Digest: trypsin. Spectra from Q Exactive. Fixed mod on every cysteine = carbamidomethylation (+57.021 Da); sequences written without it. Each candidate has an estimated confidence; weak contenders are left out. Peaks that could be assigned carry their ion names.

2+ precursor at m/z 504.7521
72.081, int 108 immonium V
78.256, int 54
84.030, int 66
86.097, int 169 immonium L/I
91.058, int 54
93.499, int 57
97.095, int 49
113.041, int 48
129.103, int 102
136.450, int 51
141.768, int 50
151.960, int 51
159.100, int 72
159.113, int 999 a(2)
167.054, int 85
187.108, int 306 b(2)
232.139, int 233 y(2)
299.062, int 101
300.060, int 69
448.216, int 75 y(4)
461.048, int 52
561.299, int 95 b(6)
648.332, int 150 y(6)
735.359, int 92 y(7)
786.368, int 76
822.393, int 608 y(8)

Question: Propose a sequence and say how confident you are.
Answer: SVSSSITDGR
Confidence in the match: 99%